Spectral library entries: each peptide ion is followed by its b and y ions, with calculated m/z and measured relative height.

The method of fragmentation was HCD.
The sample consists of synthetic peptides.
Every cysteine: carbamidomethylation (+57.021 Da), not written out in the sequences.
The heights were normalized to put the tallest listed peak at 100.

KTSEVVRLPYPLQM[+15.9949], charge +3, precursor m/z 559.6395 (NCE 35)
[166.053,100%] (y1) | [230.150,6%] (b2) | [294.112,16%] (y2) | [317.182,1%] (b3) |
[400.735,5%] (b7^2+) | [407.196,2%] (y3) | [446.225,1%] (b4) | [457.277,20%] (b8^2+) |
[504.249,12%] (y4) | [505.803,18%] (b9^2+) | [587.335,93%] (b10^2+) | [635.861,38%] (b11^2+) |
[644.361,2%] (b6) | [692.403,27%] (b12^2+) | [756.433,8%] (b13^2+) | [800.462,3%] (b7) |
[913.547,7%] (b8) | [1010.599,2%] (b9) | [1173.663,16%] (b10) | [1383.799,4%] (b12)

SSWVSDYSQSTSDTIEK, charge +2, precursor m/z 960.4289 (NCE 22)
[147.113,6%] (y1) | [276.155,15%] (y2) | [361.151,46%] (b3) | [389.239,7%] (y3) |
[460.219,32%] (b4) | [490.287,8%] (y4) | [547.251,10%] (b5) | [605.314,6%] (y5) |
[662.278,9%] (b6) | [687.307,6%] (y12^2+) | [692.346,12%] (y6) | [780.357,9%] (y14^2+) |
[793.394,13%] (y7) | [825.341,15%] (b7) | [873.397,38%] (y15^2+) | [880.426,30%] (y8) |
[912.373,8%] (b8) | [1008.484,24%] (y9) | [1040.432,7%] (b9) | [1095.516,55%] (y10) |
[1127.464,3%] (b10) | [1258.580,31%] (y11) | [1373.607,34%] (y12) | [1430.571,2%] (b13) |
[1460.639,100%] (y13) | [1559.707,19%] (y14) | [1644.702,2%] (b15) | [1773.745,5%] (b16)

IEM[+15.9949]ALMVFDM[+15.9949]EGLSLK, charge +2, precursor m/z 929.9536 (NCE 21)
[147.113,29%] (y1) | [260.197,29%] (y2) | [347.229,28%] (y3) | [390.169,20%] (b3) |
[517.334,26%] (y5) | [705.331,17%] (b6) | [804.399,30%] (b7) | [808.890,100%] (y14^2+) |
[873.412,17%] (y15^2+) | [908.439,29%] (y8) | [1055.508,54%] (y9) | [1154.576,41%] (y10) |
[1399.594,16%] (b12) | [1512.678,21%] (b13)

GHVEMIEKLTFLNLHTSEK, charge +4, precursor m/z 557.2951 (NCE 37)
[147.113,73%] (y1) | [195.088,100%] (b2) | [294.156,37%] (b3) | [363.187,27%] (y3) |
[423.199,31%] (b4) | [464.235,30%] (y4) | [554.239,51%] (b5) | [601.294,45%] (y5) |
[667.323,35%] (b6) | [714.378,13%] (y6) | [796.366,19%] (b7) | [828.421,36%] (y7) |
[902.487,14%] (y15^2+) | [941.505,27%] (y8) | [1016.543,18%] (y17^2+)

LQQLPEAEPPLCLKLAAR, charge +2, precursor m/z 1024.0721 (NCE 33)
[175.119,3%] (y1) | [242.150,48%] (b2) | [246.156,1%] (y2) | [317.193,4%] (y3) |
[370.208,59%] (b3) | [430.277,4%] (y4) | [483.293,9%] (b4) | [521.315,1%] (y9^2+) |
[558.372,2%] (y5) | [569.842,24%] (y10^2+) | [669.882,1%] (y12^2+) | [671.456,2%] (y6) |
[782.929,8%] (y14^2+) | [831.487,3%] (y7) | [839.471,2%] (y15^2+) | [909.468,2%] (b8) |
[1041.624,7%] (y9) | [1138.677,100%] (y10) | [1267.719,14%] (y11) | [1338.756,12%] (y12) |
[1467.799,4%] (y13) | [1564.852,88%] (y14) | [1677.936,6%] (y15)

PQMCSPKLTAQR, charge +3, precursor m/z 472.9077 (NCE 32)
[175.119,39%] (y1) | [226.119,52%] (b2) | [303.178,7%] (y2) | [357.159,10%] (b3) |
[358.724,5%] (y6^2+) | [374.215,20%] (y3) | [407.251,29%] (y7^2+) | [415.188,2%] (b7^2+) |
[450.767,19%] (y8^2+) | [471.730,5%] (b8^2+) | [475.262,100%] (y4) | [517.190,7%] (b4) |
[530.782,33%] (y9^2+) | [588.346,98%] (y5) | [596.302,87%] (y10^2+) | [604.222,18%] (b5) |
[621.802,3%] (b11^2+) | [660.332,55%] (y11^2+) | [716.441,22%] (y6) | [813.494,52%] (y7) |
[829.370,8%] (b7) | [900.526,25%] (y8) | [1060.557,17%] (y9)

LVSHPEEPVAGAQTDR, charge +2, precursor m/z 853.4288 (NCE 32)
[175.119,7%] (y1) | [213.160,2%] (b2) | [290.146,1%] (y2) | [300.192,1%] (b3) |
[391.194,1%] (y3) | [437.251,20%] (b4) | [457.738,1%] (y9^2+) | [519.252,1%] (y4) |
[522.259,1%] (y10^2+) | [534.303,1%] (b5) | [590.289,1%] (y5) | [635.307,10%] (y12^2+) |
[647.311,5%] (y6) | [663.346,3%] (b6) | [703.837,11%] (y13^2+) | [718.348,4%] (y7) |
[747.353,10%] (y14^2+) | [792.389,7%] (b7) | [796.887,3%] (y15^2+) | [817.416,1%] (y8) |
[889.441,1%] (b8) | [914.469,33%] (y9) | [988.510,1%] (b9) | [1043.512,9%] (y10) |
[1059.547,1%] (b10) | [1172.554,8%] (y11) | [1187.605,1%] (b12) | [1269.607,100%] (y12) |
[1315.664,1%] (b13) | [1406.666,1%] (y13) | [1493.698,3%] (y14) | [1531.739,1%] (b15)